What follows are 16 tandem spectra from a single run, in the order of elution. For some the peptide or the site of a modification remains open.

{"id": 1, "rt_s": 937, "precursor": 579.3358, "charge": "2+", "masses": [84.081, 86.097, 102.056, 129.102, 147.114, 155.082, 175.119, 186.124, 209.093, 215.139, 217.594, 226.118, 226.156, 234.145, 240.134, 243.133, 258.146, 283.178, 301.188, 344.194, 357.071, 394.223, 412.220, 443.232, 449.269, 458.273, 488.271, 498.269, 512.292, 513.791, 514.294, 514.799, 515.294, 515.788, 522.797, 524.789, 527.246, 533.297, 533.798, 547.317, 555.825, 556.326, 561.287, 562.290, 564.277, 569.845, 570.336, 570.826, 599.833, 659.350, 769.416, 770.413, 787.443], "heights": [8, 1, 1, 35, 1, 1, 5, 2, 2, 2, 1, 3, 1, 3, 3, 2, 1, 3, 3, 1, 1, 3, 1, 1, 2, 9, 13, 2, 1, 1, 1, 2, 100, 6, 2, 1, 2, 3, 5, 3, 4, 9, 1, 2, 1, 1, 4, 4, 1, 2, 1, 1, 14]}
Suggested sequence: LEKPKGRDSK
Confidence: 99%
Alternative assignments: none
Mass error: +0.5 ppm
Stretches of unproven order: P4-K5, G6-D8
Peaks accounted for:
imm K-NH3 84.081
imm L/I 86.097
imm E 102.056
y1-H2O 129.102
y1 147.114
a2 215.139
y2 234.145
b2 243.133
y7²⁺ 394.223
y8-H2O²⁺ 449.269
y8²⁺ 458.273
y9-H2O²⁺ 513.791
y9-H2O²⁺ iso1 514.294
y9²⁺ 522.797
y5 562.290
precursor-H2O²⁺ 570.336
precursor-NH3²⁺ 570.826
y7-H2O 769.416
y7-NH3 770.413
y7 787.443

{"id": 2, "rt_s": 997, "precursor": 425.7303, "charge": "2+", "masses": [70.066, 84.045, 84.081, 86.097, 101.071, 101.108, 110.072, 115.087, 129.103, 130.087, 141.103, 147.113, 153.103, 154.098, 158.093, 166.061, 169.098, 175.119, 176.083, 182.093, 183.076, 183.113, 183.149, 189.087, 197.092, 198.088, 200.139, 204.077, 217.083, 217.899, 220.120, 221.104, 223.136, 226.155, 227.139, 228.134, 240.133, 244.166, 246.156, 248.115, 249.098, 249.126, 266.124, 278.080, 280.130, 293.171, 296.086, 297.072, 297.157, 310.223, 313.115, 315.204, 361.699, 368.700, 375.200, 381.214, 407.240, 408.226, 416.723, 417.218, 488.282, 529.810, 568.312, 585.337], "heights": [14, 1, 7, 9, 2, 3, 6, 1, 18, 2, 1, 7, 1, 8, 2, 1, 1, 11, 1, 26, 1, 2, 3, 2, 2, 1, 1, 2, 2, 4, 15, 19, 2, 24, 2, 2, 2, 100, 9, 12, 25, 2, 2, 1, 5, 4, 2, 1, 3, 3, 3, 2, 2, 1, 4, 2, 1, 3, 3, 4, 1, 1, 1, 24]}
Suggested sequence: QHPIEAR
Confidence: 99%
Alternative assignments: none
Mass error: +0.4 ppm
Stretches of unproven order: none
Peaks accounted for:
imm P 70.066
imm E-H2O 84.045
imm L/I 86.097
a1 101.071
imm H 110.072
y1-NH3 158.093
y1 175.119
y2 246.156
b2-H2O 248.115
b2-NH3 249.098
b2 266.124
y5²⁺ 293.171
y6²⁺ 361.699
y3 375.200
precursor-H2O²⁺ 416.723
precursor-NH3²⁺ 417.218
y4 488.282
y5-NH3 568.312
y5 585.337

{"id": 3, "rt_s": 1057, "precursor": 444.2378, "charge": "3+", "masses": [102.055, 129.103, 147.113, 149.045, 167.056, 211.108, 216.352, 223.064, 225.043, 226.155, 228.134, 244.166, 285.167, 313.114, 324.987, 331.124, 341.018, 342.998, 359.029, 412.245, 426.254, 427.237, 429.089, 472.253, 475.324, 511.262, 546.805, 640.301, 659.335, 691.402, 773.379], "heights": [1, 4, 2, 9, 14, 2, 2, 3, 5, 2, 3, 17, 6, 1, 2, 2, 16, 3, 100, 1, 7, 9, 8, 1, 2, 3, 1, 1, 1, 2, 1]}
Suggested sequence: RQPEESESKLK
Confidence: 90%
Alternative assignments: none
Mass error: +2.0 ppm
Stretches of unproven order: R1-Q2, P3-E4, S6-E7, S8-L10
Peaks accounted for:
imm E 102.055
y1-H2O 129.103
y1 147.113
b2 285.167
y4 475.324
b4 511.262
b5 640.301
y6 691.402

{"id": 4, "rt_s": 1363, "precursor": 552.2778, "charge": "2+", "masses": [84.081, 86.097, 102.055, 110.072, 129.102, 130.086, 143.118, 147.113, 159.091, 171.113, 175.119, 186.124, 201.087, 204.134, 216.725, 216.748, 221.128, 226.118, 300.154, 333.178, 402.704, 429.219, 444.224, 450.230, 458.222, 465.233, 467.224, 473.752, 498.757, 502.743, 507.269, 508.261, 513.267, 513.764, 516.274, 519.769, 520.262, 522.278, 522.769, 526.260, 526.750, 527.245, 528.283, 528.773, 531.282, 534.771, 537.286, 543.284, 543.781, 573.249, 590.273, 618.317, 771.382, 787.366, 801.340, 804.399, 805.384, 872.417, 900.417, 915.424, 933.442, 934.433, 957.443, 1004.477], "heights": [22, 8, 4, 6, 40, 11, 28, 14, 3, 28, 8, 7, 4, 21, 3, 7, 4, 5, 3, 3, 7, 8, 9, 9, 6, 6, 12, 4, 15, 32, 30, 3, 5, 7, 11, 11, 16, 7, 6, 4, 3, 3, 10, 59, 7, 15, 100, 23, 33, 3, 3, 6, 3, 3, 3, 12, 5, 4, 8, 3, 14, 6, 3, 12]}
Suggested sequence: VAEWREEGK
Confidence: 99%
Alternative assignments: none
Mass error: +0.3 ppm
Stretches of unproven order: R5-E6
Peaks accounted for:
imm K-NH3 84.081
imm E 102.055
y1-H2O 129.102
y1-NH3 130.086
a2 143.118
y1 147.113
imm W 159.091
b2 171.113
y2-H2O 186.124
y2 204.134
b3 300.154
y3 333.178
y6²⁺ 402.704
y7-H2O²⁺ 458.222
y7²⁺ 467.224
y8²⁺ 502.743
y5 618.317
b6 771.382
y6-NH3 787.366
y6 804.399
b7 900.417
y7-H2O 915.424
y7 933.442
b8 957.443
y8 1004.477

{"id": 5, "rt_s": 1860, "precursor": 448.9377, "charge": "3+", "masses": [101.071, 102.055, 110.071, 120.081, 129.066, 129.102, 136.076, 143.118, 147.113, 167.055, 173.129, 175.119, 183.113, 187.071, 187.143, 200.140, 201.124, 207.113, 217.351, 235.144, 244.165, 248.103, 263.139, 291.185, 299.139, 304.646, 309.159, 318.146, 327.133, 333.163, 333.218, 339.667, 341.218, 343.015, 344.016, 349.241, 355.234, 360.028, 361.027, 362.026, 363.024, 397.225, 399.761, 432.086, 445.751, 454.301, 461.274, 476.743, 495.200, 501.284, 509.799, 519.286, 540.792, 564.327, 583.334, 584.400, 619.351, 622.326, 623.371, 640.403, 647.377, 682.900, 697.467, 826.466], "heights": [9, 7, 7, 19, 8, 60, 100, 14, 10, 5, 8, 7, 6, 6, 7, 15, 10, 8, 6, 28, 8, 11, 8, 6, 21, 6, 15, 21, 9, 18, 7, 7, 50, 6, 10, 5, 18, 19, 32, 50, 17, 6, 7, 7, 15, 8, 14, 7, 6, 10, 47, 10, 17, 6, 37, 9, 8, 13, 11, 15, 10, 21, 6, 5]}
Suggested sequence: VTQVLKEKFPR
Confidence: 55%
Alternative assignments: none
Peaks accounted for:
imm Q 101.071
imm E 102.055
imm F 120.081
a2 173.129
y1 175.119
b2-H2O 183.113
b2 201.124
y9-NH3²⁺ 564.327
y10²⁺ 623.371

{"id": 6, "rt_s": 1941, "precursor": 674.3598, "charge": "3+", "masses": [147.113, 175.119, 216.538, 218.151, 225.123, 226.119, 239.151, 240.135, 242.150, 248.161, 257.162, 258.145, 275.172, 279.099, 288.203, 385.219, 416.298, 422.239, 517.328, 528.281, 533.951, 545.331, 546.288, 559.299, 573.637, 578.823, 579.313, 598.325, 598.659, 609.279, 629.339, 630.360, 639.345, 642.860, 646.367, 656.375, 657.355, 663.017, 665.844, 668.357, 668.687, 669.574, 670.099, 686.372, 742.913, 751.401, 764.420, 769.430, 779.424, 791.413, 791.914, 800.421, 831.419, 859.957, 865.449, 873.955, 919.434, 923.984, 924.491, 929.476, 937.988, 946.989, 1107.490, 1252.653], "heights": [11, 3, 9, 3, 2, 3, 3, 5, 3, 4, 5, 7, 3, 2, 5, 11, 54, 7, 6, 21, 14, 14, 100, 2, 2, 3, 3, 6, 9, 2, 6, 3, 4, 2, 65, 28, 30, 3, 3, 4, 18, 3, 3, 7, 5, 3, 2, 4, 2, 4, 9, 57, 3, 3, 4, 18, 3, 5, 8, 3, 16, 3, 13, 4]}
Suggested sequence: VEIRRDHLHTLNDFQK
Confidence: 90%
Alternative assignments: none
Mass error: -1.3 ppm
Stretches of unproven order: V1-E2, I3-D6, H7-H9, L11-N12
Peaks accounted for:
y1 147.113
y2-H2O 257.162
y2-NH3 258.145
y2 275.172
b6²⁺ 385.219
y3 422.239
b9²⁺ 578.823
y14³⁺ 598.325
y14³⁺ iso1 598.659
b10²⁺ 629.339
precursor-H2O³⁺ 668.357
precursor-NH3³⁺ 668.687
b12²⁺ 742.913
b6 769.430
b13-H2O²⁺ 791.413
b13-NH3²⁺ 791.914
b13²⁺ 800.421
y13-H2O²⁺ 831.419
y7 865.449
b14²⁺ 873.955
b15-NH3²⁺ 929.476
b15²⁺ 937.988
y10 1252.653

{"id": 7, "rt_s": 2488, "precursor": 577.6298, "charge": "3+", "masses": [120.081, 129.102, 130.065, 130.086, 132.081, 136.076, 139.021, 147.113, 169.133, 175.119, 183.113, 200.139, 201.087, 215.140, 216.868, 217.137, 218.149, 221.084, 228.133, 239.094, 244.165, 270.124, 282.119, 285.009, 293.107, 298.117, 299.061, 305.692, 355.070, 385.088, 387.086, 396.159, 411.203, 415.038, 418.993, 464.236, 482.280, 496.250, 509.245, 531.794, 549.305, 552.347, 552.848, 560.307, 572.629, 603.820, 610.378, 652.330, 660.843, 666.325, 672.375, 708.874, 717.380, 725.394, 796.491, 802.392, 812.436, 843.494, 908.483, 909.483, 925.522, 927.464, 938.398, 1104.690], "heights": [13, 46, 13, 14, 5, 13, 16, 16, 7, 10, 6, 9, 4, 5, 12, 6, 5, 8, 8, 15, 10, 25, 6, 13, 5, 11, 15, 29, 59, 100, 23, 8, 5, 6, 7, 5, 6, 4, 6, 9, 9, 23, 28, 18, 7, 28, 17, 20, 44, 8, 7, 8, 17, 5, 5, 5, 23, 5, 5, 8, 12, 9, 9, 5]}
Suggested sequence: [Gln->pyro-Glu]-QWLNSGHISDVRHAK
Confidence: 99%
Alternative assignments: none
Mass error: +1.6 ppm
Stretches of unproven order: Q1-W2, S9-D10, V11-H13
Peaks accounted for:
y1-H2O 129.102
y1-NH3 130.086
y1 147.113
y2-H2O 200.139
y2 218.149
a2 270.124
int SGH 282.119
b2 298.117
y5²⁺ 305.692
int NSGH 396.159
b3 411.203
y9²⁺ 531.794
y10²⁺ 560.307
y11²⁺ 603.820
y5 610.378
y12-NH3²⁺ 652.330
y12²⁺ 660.843
y13-NH3²⁺ 708.874
y13²⁺ 717.380
y7 812.436
y8-NH3 908.483
y8 925.522

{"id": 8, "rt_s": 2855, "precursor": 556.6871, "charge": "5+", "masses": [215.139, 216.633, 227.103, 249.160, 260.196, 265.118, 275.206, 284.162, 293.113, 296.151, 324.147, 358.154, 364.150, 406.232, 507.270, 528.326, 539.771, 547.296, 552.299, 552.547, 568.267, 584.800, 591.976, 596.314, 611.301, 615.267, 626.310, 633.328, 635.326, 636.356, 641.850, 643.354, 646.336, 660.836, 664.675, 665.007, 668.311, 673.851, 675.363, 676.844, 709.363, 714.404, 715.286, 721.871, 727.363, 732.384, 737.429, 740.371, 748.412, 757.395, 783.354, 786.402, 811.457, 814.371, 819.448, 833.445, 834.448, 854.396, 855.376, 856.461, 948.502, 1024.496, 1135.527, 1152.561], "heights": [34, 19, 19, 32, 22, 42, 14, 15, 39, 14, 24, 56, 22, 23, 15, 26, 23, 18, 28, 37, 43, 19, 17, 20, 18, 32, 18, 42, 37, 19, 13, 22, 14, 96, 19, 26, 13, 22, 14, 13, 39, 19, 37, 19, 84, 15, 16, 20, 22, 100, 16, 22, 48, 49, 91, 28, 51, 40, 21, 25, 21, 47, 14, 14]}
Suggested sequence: VPDRGGRPNEIEPPPPEMPPWQKR
Confidence: 90%
Alternative assignments: none
Mass error: -1.2 ppm
Stretches of unproven order: V1-E10, P16-M18, P20-R24
Peaks accounted for:
a3 284.162
y6²⁺ 406.232
b5-H2O 507.270
b10²⁺ 539.771
y9²⁺ 584.800
b11²⁺ 596.314
y10²⁺ 633.328
b12²⁺ 660.836
b13²⁺ 709.363
y5 714.404
y12-NH3²⁺ 721.871
y6 811.457
b19-H2O²⁺ 1024.496
Further peaks fit a co-eluting peptide: HWPFM[Oxidation]VVNDAGRPK [z=3] - b2 324.147, y5 528.326, b4 568.267, y6 643.354, y7 757.395, b6 814.371, y8 856.461

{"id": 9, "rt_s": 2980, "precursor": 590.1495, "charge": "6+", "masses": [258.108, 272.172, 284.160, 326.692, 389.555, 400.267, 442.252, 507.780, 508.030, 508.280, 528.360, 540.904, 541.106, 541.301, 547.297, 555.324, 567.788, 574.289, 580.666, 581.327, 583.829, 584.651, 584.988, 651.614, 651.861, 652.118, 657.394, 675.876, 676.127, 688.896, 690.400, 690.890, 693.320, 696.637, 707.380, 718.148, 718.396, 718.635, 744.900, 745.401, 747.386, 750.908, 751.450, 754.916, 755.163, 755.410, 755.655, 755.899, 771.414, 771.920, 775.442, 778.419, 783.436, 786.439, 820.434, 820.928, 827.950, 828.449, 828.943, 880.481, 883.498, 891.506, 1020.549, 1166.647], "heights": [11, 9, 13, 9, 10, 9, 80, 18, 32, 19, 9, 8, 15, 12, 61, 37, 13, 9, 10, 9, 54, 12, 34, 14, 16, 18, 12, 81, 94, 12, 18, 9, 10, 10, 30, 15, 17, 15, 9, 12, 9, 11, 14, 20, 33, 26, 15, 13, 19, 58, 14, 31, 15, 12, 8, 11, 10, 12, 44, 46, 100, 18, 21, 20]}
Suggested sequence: MSSTIFSTGGKDPLSANHSLKPLPSVPEEKKPR
Confidence: 90%
Alternative assignments: none
Mass error: +0.8 ppm
Stretches of unproven order: M1-D12, P13-K21, P22-L23, P24-V26, P32-R33
Peaks accounted for:
y2 272.172
int PSV 284.160
y10³⁺ 389.555
y3 400.267
y7²⁺ 442.252
y4 528.360
y10²⁺ 583.829
y12²⁺ 688.896
y21³⁺ 775.442
y6 786.439
y7 883.498
y10 1166.647

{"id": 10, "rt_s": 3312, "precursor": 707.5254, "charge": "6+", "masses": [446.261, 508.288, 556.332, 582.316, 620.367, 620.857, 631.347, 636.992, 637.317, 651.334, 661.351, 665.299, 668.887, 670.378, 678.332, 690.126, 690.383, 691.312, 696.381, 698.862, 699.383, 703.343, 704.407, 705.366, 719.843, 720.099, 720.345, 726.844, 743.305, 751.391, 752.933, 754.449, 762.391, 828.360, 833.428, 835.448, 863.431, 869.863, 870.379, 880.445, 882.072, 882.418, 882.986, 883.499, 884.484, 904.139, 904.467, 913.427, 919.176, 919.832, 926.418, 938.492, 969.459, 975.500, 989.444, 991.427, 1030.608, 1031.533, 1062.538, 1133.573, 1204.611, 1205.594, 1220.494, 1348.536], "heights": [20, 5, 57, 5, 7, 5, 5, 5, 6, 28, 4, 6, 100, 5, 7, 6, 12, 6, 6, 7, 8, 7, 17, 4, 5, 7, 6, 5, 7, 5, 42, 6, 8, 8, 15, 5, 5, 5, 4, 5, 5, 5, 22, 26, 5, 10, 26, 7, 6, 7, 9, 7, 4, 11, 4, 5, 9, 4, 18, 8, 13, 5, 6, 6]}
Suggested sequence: NQDHGLYYNDQHPGVLHEMVKPYPAPQPARTEVAVLR
Confidence: 90%
Alternative assignments: none
Mass error: +0.4 ppm
Stretches of unproven order: N1-L6, N9-D10, P13-L16, H17-K21, P22-Y23, P28-R37
Peaks accounted for:
y12³⁺ 446.261
y10²⁺ 556.332
y11²⁺ 620.367
b6 665.299
y12²⁺ 668.887
y13²⁺ 704.407
b12²⁺ 743.305
y14²⁺ 752.933
b7 828.360
y16²⁺ 882.986
y25³⁺ 919.176
b16²⁺ 926.418
b8 991.427
b10 1220.494
b11 1348.536

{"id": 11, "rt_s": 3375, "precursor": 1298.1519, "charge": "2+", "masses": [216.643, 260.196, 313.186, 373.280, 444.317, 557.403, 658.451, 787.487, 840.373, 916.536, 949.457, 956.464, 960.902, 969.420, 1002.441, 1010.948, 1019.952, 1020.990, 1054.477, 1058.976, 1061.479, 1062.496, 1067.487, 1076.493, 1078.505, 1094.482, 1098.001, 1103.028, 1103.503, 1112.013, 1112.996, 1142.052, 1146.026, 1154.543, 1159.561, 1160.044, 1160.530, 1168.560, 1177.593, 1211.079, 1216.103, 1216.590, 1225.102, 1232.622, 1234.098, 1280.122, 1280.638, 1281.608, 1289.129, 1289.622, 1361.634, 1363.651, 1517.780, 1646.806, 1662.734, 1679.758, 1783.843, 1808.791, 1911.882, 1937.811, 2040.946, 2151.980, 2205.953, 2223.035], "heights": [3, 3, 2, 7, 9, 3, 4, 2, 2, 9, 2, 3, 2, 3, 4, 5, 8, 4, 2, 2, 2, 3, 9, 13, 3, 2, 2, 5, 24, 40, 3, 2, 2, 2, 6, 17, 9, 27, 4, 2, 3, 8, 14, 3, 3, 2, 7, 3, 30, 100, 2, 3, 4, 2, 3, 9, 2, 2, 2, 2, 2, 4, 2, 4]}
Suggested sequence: QLALEEQHEREGSGDEETLALLK
Confidence: 99%
Alternative assignments: none
Mass error: +2.6 ppm
Stretches of unproven order: L4-E5, Q7-H8, R10-E11, G12-D15
Peaks accounted for:
y2 260.196
b3 313.186
y3 373.280
y4 444.317
y5 557.403
y6 658.451
y7 787.487
b15²⁺ 840.373
y8 916.536
b8 949.457
y17²⁺ 956.464
b17-NH3²⁺ 960.902
b17²⁺ 969.420
b18-H2O²⁺ 1010.948
b18²⁺ 1019.952
y18²⁺ 1020.990
b9-NH3 1061.479
b19-H2O²⁺ 1067.487
b19²⁺ 1076.493
b9 1078.505
b20-NH3²⁺ 1103.503
b20²⁺ 1112.013
y20²⁺ 1142.052
b21-H2O²⁺ 1159.561
b21-NH3²⁺ 1160.044
b21²⁺ 1168.560
y21²⁺ 1177.593
b22-H2O²⁺ 1216.103
b10-H2O 1216.590
b22²⁺ 1225.102
y12 1232.622
y22²⁺ 1234.098
precursor-H2O²⁺ 1289.129
precursor-NH3²⁺ 1289.622
b11 1363.651
y14 1517.780
y15 1646.806
b15-NH3 1662.734
b15 1679.758
b16 1808.791
b17 1937.811
y18 2040.946
b19 2151.980
b20-NH3 2205.953
b20 2223.035

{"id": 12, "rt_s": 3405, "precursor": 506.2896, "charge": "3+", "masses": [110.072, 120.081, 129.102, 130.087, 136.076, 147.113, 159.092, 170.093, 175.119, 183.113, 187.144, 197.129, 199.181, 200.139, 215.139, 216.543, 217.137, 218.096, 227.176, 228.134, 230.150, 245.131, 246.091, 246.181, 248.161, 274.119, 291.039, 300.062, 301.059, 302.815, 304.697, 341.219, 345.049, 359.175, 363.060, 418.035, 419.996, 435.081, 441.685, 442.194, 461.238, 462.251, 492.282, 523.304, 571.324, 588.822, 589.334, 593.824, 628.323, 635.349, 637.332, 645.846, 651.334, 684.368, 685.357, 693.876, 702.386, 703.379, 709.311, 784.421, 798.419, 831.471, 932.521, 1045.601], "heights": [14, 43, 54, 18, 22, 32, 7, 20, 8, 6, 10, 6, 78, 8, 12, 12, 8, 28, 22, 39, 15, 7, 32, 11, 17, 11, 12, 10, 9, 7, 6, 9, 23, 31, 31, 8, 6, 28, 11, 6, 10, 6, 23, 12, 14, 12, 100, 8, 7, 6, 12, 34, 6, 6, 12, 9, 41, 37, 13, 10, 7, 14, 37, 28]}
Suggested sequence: ILNMLTKNPPFTK
Confidence: 99%
Alternative assignments: none
Mass error: -0.9 ppm
Stretches of unproven order: P10-F11
Peaks accounted for:
imm F 120.081
y1-H2O 129.102
y1-NH3 130.087
y1 147.113
int LT-CO 187.144
int LT-H2O 197.129
a2 199.181
int LN-CO 200.139
int LT 215.139
int ML-CO 217.137
int NM-CO 218.096
b2 227.176
int LN 228.134
y2-H2O 230.150
int ML 245.131
int NM 246.091
y2 248.161
b3 341.219
int LNM 359.175
y4 492.282
y9²⁺ 523.304
y5-H2O 571.324
y10²⁺ 588.822
y5 589.334
b11²⁺ 635.349
y11-NH3²⁺ 637.332
y11²⁺ 645.846
y12-NH3²⁺ 693.876
y12²⁺ 702.386
y6 703.379
y7 831.471
y8 932.521
y9 1045.601

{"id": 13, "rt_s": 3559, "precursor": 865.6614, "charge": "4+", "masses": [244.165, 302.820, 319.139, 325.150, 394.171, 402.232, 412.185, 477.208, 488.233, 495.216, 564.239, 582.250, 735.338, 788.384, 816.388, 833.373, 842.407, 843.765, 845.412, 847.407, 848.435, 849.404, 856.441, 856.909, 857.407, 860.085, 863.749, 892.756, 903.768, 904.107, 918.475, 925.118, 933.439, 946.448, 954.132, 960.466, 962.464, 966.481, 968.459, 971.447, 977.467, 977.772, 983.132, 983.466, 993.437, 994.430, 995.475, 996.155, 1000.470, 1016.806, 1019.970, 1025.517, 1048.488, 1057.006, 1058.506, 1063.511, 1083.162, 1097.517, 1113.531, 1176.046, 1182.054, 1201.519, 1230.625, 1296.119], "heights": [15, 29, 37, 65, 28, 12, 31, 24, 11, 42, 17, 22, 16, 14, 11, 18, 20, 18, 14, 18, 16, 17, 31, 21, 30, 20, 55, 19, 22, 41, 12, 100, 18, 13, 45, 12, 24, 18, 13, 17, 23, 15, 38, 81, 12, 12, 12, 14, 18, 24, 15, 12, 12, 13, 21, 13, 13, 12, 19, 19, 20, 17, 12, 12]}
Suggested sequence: [Gln->pyro-Glu]-QVNSTSSPSPEHLLAEDRVLDHAEENNAAM[Oxidation]AK
Confidence: 90%
Alternative assignments: none
Mass error: +4.5 ppm
Stretches of unproven order: Q1-N3, P10-E11, A15-V19, L20-D21, H22-A23, N26-K32
Peaks accounted for:
b3 325.150
b4-H2O 394.171
b4 412.185
y13³⁺ 477.208
b5-H2O 495.216
b6-H2O 582.250
y7 735.338
y21³⁺ 788.384
y23³⁺ 863.749
y24³⁺ 892.756
y25³⁺ 925.118
y26³⁺ 954.132
y18-CH4SO²⁺ 968.459
y27³⁺ 983.132
y27³⁺ iso1 983.466
y9 993.437
y18²⁺ 1000.470
y28³⁺ 1016.806
y19-NH3²⁺ 1048.488
y19²⁺ 1057.006
b20-H2O²⁺ 1063.511
y20²⁺ 1113.531
y21²⁺ 1182.054
y11 1201.519

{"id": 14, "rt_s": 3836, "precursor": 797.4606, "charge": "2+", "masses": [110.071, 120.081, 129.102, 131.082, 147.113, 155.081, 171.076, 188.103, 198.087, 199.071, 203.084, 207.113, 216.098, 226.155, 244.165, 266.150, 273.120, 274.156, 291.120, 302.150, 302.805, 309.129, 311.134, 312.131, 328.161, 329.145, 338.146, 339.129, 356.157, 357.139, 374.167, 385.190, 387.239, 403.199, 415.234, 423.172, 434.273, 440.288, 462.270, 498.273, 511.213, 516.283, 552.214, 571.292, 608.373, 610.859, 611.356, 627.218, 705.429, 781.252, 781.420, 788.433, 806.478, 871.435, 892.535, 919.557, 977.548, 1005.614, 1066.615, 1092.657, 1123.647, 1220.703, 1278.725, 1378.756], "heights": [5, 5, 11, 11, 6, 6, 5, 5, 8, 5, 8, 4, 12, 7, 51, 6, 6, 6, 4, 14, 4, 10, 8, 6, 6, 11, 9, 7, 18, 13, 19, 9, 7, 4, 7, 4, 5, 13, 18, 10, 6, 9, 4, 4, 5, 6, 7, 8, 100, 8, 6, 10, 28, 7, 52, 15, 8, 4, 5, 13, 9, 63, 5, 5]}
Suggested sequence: MAISVSLPPLRQPGK
Confidence: 85%
Alternative assignments: none
Mass error: -0.4 ppm
Stretches of unproven order: M1-A2, I3-S4, P8-G14
Peaks accounted for:
y1-H2O 129.102
y1 147.113
b2 203.084
b4-H2O 385.190
b4 403.199
b6-H2O 571.292
b8-H2O 781.420
y8 892.535
y9 1005.614
y10 1092.657
Further peaks fit a co-eluting peptide: QSGTPGFLTPPAPVPK [z=2] - b2 216.098, y2 244.165, b3 273.120, b4 374.167, y4 440.288, y6 608.373, y7 705.429, y8 806.478, y9 919.557, y11 1123.647, y12 1220.703

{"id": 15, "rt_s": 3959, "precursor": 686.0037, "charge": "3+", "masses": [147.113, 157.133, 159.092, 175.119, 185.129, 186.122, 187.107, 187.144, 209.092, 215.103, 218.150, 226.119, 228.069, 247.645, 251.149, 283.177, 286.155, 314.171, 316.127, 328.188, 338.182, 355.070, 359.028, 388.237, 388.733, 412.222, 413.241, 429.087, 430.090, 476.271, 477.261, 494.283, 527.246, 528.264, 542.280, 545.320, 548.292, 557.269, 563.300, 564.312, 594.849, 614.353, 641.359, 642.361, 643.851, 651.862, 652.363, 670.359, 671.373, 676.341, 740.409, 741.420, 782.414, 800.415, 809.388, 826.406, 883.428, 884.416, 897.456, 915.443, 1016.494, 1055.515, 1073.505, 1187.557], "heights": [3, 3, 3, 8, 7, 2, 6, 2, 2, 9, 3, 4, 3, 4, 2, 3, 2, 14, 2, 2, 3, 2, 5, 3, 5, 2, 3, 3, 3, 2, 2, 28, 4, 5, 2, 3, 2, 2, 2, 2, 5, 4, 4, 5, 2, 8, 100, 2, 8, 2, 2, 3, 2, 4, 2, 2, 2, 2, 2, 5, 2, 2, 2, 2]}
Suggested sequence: LAVWEAAQNGTDEGPEGLAK
Confidence: 99%
Alternative assignments: none
Mass error: -0.8 ppm
Stretches of unproven order: L1-A2, V3-A6, A7-Q8, P15-L18
Peaks accounted for:
y1 147.113
a2 157.133
imm W 159.092
b2 185.129
y2 218.150
y6 614.353
a6 642.361
b6 670.359
y7 671.373
y8-H2O 782.414
y8 800.415
y9 915.443
y10 1016.494
y11 1073.505
y12 1187.557

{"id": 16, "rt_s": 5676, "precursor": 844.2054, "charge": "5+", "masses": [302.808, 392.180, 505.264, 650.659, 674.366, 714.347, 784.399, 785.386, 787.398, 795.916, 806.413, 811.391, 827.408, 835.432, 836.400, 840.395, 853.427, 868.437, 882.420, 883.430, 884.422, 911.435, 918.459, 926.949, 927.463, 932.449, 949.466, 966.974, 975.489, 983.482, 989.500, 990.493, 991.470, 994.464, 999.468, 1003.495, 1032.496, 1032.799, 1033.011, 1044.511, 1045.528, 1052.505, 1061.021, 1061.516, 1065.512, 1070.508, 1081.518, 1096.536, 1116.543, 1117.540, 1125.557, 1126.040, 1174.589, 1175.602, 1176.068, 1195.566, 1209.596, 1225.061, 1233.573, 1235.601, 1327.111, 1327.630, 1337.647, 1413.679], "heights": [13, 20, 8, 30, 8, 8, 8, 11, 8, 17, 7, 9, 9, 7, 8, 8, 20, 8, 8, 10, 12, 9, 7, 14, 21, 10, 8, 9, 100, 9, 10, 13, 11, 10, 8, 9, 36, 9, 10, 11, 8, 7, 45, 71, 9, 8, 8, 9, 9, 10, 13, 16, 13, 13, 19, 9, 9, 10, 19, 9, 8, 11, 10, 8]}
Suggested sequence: DLYLASVFHATAFEWDTEGNPFDQDIYGREELRSPK
Confidence: 90%
Alternative assignments: none
Mass error: +2.2 ppm
Stretches of unproven order: D1-Y3, A5-W15, Q24-D25, I26-K36
Peaks accounted for:
b3 392.180
b4 505.264
y16³⁺ 650.659
y11²⁺ 674.366
y13-NH3²⁺ 787.398
y13²⁺ 795.916
y14²⁺ 853.427
y15-NH3²⁺ 918.459
y15²⁺ 926.949
y16-NH3²⁺ 966.974
y16²⁺ 975.489
y17²⁺ 1032.496
y18-NH3²⁺ 1052.505
y18²⁺ 1061.021
y18²⁺ iso1 1061.516
y19-H2O²⁺ 1116.543
y19²⁺ 1125.557
y20²⁺ 1176.068
y21-NH3²⁺ 1225.061
y21²⁺ 1233.573

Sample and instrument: Taxonomy: Mus musculus. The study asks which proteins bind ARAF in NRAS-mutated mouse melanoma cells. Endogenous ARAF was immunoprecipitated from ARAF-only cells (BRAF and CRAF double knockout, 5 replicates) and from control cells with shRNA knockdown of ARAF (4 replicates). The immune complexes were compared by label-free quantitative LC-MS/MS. The sample: strain: NRAS-mutated mouse melanoma cells; material: cultured melanoma cells; medium: HAM F-12 with 10% fetal bovine serum; extract: anti-ARAF immunoprecipitation, on-bead tryptic digest. The protease used was trypsin. Instrument: Q Exactive HF-X (fragmentation by HCD).